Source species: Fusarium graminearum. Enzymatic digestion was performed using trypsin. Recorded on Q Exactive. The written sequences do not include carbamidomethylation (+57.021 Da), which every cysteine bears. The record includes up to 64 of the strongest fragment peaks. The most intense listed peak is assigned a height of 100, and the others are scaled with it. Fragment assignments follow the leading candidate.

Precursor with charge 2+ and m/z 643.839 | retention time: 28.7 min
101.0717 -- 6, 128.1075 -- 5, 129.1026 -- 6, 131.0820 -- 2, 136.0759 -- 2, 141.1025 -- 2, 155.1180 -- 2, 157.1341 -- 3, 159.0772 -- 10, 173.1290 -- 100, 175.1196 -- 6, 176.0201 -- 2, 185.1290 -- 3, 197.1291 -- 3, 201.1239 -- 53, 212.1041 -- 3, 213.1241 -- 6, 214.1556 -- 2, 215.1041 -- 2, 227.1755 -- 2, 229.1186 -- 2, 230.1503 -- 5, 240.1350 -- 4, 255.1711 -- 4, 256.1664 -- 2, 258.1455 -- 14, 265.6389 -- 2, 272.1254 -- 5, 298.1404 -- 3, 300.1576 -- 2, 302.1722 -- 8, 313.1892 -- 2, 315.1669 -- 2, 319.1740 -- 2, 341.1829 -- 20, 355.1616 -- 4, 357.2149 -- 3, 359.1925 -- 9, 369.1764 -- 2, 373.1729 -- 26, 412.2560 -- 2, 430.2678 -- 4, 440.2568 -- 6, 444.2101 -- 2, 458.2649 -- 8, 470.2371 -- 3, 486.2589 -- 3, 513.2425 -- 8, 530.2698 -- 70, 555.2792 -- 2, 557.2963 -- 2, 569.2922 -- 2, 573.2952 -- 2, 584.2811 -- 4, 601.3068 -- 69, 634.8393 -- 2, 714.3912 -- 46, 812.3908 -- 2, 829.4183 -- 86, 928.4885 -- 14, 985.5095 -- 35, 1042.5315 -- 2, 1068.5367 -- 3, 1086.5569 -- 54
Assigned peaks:
173.1290 a2
829.4183 y8
530.2698 y5
601.3068 y6
1086.5569 y11
201.1239 b2
714.3912 y7
985.5095 y10
373.1729 internal TGVD
341.1829 b4-18
928.4885 y9
258.1455 internal VTG
159.0772 internal TG
359.1925 b4
513.2425 y5-17
458.2649 b5
302.1722 b3
175.1196 y1
440.2568 b5-18
272.1254 internal GVD
430.2678 a5
240.1350 internal VTG-18
584.2811 y6-17
157.1341 internal IA-28
357.2149 internal VTGV
212.1041 internal PN
185.1290 internal IA
1068.5367 y11-18
812.3908 y8-17
215.1041 internal VD
555.2792 b6-18
229.1186 internal DI
300.1576 internal DIA
319.1740 y3
634.8393 precursor-18^2
131.0820 internal TG-28
573.2952 b6
Peptide matches:
1) TVTGVDIAPNSGR - high, 99%
Modified residues: none | Explained intensity: 90% | Bonds covered: 9 of 12 | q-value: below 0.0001 | Protein's organism: Gibberella zeae | Precursor neutral mass: 1285.663 Da | Residues whose order the peaks leave open: T1-V2, P9-N10, S11-G12